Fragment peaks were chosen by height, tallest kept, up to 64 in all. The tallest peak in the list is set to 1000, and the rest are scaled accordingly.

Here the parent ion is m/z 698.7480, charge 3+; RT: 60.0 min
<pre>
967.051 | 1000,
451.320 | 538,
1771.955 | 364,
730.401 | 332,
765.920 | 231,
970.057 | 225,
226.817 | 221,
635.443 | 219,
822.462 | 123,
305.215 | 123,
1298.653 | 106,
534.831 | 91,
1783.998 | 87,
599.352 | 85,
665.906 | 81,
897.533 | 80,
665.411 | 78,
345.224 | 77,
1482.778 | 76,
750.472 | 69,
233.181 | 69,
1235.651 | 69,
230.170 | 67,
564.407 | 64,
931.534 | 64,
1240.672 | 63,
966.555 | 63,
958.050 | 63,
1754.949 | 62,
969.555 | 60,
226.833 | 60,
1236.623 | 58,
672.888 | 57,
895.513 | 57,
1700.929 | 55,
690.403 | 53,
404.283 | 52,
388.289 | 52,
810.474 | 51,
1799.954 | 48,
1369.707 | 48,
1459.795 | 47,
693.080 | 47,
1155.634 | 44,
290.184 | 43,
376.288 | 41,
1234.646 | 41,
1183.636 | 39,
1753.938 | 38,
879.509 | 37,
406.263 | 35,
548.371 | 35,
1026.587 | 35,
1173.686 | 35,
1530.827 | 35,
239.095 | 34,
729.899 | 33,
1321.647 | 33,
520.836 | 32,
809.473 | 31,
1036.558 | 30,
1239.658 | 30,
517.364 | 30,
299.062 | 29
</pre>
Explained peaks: y1+ at 451.32, b7++ at 730.40, b8++ at 765.92, y3+ at 635.44, b9++ at 822.46, whole tag at 305.22, b4++ at 534.83, b5++ at 599.35, y5+ at 897.53, y4+ at 750.47, y2+ at 564.41, b6++ at 672.89, b7+ at 1459.80, prec-NH3+++ at 693.08, y7+ at 1155.63, b1+ at 406.26, y6+ at 1026.59, b8+ at 1530.83, y8-NH3+ at 1239.66
Ranking:
1) (tmtpro)-TK(tmtpro)TEEFDAIK(tmtpro)	near certain
Theoretical neutral mass: 2093.2190 Da
Precursor mass error: +1.5 ppm
Neutral mass: 2093.222 Da
Order taken from the database: K2-T3

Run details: The proteins underwent trypsin digestion. Source instrument: Orbitrap Fusion Lumos.